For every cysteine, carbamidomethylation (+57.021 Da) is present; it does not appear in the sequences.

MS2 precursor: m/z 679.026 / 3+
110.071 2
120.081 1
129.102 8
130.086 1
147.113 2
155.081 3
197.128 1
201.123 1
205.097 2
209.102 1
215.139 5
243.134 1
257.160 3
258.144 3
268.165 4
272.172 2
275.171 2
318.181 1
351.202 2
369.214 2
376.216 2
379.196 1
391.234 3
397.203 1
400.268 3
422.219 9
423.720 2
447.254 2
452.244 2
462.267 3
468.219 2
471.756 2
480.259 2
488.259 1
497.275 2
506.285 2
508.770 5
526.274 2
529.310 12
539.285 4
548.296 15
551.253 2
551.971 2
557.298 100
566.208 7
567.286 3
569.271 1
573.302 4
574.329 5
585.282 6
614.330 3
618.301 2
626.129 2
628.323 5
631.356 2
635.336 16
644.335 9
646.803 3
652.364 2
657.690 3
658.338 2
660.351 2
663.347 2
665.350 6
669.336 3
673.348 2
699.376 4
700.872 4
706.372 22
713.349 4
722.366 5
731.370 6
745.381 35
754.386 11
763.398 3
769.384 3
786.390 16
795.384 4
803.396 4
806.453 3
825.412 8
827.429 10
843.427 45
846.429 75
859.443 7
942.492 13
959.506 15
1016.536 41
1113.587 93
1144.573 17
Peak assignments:
immonium H	110.07
immonium F	120.08
y1-H2O	129.10
y1-NH3	130.09
y1	147.11
int TV	201.12
b2	205.10
int HA	209.10
y2-H2O	257.16
y2-NH3	258.14
y2	275.17
b3	318.18
y3	376.22
y8++	422.22
y4	447.25
y9++	471.76
b9-NH3++	488.26
y5	548.30
b5-NH3	557.30
y16+++	573.30
b5	574.33
b6-NH3	614.33
y6-NH3	618.30
b6	631.36
y6	635.34
precursor-CH4SO+++	657.69
b12++	665.35
precursor-NH3+++	673.35
y14-CH4SO++	699.38
b13++	700.87
y7	706.37
y14-H2O++	722.37
y14++	731.37
b15-NH3++	786.39
y8-H2O	825.41
y8	843.43
y16++	859.44
y9	942.49
Putative peptide: FGIKQGLM[+15.9949]TTVHASTATQK (99%)
Modified residues: oxidation on M8 | Explained intensity: 43% | Backbone bonds with an ion: 13 of 18 | Precursor neutral mass: 2034.056 Da | Residues whose order the peaks leave open: F1-G2, K4-Q5, L7-T10

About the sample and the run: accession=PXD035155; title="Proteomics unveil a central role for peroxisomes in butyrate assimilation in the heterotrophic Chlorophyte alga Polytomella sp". Species of origin: Polytomella sp. SAG 198.80. Peptides were generated by digestion with trypsin. MS instrument: Q Exactive HF.